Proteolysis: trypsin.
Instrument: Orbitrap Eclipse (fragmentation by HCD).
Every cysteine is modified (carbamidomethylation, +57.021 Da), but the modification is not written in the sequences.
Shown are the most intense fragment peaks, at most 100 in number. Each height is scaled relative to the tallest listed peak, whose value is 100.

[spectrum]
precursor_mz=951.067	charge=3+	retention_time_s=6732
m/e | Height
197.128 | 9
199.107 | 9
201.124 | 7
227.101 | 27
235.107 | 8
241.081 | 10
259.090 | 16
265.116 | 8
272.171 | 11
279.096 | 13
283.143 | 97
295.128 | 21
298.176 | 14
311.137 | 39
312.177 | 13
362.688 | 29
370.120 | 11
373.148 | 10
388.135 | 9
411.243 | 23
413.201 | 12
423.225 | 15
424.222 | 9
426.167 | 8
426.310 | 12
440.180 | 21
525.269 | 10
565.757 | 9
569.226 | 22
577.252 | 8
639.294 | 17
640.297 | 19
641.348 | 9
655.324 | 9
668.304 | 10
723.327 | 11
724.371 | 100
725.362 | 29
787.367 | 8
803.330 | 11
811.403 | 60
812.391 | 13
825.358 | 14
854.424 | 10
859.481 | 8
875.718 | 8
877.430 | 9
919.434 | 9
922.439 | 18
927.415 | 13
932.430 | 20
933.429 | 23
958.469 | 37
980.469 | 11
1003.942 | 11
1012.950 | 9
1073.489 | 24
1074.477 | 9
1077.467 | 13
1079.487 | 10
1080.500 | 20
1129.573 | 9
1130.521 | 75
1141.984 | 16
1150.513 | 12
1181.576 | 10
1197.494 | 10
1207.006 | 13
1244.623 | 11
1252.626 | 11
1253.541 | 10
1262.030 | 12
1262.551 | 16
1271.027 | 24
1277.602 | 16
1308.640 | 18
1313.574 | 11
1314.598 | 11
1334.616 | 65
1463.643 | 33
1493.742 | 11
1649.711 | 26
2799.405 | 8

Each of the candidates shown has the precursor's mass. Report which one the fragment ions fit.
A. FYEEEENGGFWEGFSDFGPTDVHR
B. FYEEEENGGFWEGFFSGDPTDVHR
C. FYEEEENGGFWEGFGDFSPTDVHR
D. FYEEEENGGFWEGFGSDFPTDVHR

It's C: FYEEEENGGFWEGFGDFSPTDVHR.

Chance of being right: 0.99
Assigned peaks: 199.107 int. PT, 235.107 int. FS, 241.081 int. EE-H2O, 259.090 int. EE, 283.143 a2, 311.137 b2, 312.177 y2, 362.688 y6++, 370.120 int. EEE-H2O, 373.148 int. WEG, 388.135 int. EEE, 411.243 y3, 413.201 int. PTDV, 440.180 b3, 565.757 y10++, 569.226 b4, 639.294 y11++, 723.327 y13-H2O++, 724.371 y6, 811.403 y7, 825.358 y14++, 927.415 y16++, 958.469 y8, 1003.942 y18-H2O++, 1012.950 y18++, 1073.489 y9, 1077.467 y19++, 1130.521 y10, 1141.984 y20++, 1197.494 y21-H2O++, 1262.030 y22-H2O++, 1271.027 y22++, 1277.602 y11, 1334.616 y12, 1463.643 y13, 1649.711 y14